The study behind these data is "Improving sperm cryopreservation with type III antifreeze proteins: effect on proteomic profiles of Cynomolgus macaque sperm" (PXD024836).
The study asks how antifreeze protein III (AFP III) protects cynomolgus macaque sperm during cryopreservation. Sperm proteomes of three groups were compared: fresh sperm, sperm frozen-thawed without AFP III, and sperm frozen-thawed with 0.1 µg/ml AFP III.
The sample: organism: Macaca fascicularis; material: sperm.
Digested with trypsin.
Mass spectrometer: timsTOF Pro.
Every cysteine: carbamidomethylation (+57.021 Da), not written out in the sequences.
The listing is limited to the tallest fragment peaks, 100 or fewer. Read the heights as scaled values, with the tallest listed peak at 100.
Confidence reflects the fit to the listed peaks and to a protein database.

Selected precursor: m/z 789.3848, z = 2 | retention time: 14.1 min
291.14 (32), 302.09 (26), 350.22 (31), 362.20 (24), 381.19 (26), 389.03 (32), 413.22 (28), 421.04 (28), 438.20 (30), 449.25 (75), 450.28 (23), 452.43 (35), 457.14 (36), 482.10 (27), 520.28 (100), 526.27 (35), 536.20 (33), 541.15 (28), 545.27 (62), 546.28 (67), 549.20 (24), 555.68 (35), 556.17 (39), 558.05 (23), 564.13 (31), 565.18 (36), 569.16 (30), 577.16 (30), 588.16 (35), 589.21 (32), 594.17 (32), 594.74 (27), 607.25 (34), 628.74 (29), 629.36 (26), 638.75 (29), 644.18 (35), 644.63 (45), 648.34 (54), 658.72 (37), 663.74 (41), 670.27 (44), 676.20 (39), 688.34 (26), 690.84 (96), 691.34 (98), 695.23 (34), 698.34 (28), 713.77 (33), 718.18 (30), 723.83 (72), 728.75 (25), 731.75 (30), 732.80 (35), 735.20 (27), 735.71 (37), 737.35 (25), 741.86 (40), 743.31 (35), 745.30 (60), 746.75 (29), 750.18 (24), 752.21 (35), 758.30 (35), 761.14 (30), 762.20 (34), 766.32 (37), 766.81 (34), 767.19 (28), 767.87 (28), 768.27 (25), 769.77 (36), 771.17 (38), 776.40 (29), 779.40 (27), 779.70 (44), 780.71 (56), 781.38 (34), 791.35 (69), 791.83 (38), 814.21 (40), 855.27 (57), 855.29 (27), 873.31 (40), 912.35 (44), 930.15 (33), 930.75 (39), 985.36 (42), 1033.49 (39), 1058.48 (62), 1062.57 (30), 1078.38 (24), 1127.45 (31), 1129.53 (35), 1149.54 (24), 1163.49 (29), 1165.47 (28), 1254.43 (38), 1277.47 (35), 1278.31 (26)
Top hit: PTHLAQQQEPWSR (low)
Fragment ions:
m/z 449.25: b4+
m/z 520.28: b5+
m/z 545.27: y4+
m/z 648.34: b6+
m/z 776.40: b7+
m/z 1033.49: b9+
m/z 1129.53: y9+